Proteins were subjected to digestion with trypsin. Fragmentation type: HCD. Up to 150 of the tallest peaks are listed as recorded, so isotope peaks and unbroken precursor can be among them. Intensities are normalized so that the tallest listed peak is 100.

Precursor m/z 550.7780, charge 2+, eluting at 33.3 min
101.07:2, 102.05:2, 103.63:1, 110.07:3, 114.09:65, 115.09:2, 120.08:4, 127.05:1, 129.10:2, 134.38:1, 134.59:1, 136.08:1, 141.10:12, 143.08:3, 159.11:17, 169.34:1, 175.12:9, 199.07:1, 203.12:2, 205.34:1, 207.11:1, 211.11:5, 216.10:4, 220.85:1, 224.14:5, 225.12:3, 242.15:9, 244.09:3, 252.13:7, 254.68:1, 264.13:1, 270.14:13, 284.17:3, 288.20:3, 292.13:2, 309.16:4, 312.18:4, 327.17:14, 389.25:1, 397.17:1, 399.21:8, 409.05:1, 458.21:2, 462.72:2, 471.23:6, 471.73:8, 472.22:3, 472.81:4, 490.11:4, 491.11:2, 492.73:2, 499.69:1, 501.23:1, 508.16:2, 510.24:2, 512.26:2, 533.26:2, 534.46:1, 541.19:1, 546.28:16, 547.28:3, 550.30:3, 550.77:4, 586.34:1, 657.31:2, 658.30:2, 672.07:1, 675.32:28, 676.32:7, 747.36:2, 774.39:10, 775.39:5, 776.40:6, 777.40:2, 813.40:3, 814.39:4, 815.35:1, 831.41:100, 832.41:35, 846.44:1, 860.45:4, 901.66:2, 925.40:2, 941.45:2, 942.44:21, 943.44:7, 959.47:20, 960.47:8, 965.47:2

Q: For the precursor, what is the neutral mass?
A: Taking the proton mass 1.00728 off the m/z and then multiplying by 2 gives 1099.541 Da.

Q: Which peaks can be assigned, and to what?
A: Q immonium at 101.07 | E immonium at 102.05 | H immonium at 110.07 | a1 at 114.09 | a1 isotope at 115.09 | F immonium at 120.08 | y1 at 175.12 | a2 at 242.15 | b2-H2O at 252.13 | b2 at 270.14 | b3-H2O at 309.16 | y2 at 312.18 | b3 at 327.17 | y3 at 399.21 | y8-H2O++ at 471.23 | y8-NH3++ at 471.73 | y4 at 546.28 | y4 isotope at 547.28 | prec++ at 550.77 | y5-H2O at 657.31 | y5-NH3 at 658.30 | y5 at 675.32 | y5 isotope at 676.32 | y6 at 774.39 | y6 isotope at 775.39 | y7-H2O at 813.40 | y7-NH3 at 814.39 | y7 at 831.41 | y7 isotope at 832.41 | y8-H2O at 941.45 | y8-NH3 at 942.44 | y8-NH3 isotope at 943.44 | y8 at 959.47 | y8 isotope at 960.47

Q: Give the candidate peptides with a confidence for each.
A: [Acetyl]-VQGVEFSHR
Match confidence: 0.99
Could also be: n/a

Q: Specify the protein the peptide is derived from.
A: Apolipoprotein B-100 (APOB, P04114), residues 1859 to 1867.

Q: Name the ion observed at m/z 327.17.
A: m/z 327.17 is assigned as b3, that is, the first 3 residues (VQG), charge 1+.

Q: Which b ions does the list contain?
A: b2 and b3.

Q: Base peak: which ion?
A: m/z 831.41 is y7: the last 7 residues (GVEFSHR), charge 1+.